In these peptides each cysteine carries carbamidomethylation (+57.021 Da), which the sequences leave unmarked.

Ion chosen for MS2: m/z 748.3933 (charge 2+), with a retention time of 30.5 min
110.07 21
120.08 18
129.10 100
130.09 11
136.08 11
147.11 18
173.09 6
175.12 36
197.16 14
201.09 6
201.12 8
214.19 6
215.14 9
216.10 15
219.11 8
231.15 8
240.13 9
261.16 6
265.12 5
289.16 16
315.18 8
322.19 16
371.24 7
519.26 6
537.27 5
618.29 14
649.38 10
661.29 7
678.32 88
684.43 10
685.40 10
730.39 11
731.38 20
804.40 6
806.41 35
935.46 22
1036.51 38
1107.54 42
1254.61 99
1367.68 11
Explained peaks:
- y1+ +R, 175.12
- y3+ +GG, 289.16
- y6+ +PYE, 678.32
- y7+ +K, 806.41
- y8+ +E, 935.46
- y9+ +T, 1036.51
- y10+ +A, 1107.54
- y11+ +F, 1254.61
- y12+ +I, 1367.68
- y6-NH3+, 661.29
- b3-H2O+, 371.24
- a2+, 214.19
- internal AT, 173.09
- internal FA, 219.11
- internal IF, 261.16
- imm(F), 120.08
- imm(Y), 136.08
Proposed sequence: KIFATEKPYEGGR
How sure: 90%
Close rivals: none
Share of listed intensity explained: 57%; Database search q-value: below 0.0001; Taxon: Schistosoma mansoni; Observed mass: 1494.772 Da

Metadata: Source species: Schistosoma mansoni. The sample: material: male head; time: adult, 45 days after mouse infection; sex: male. Digestion was done with trypsin.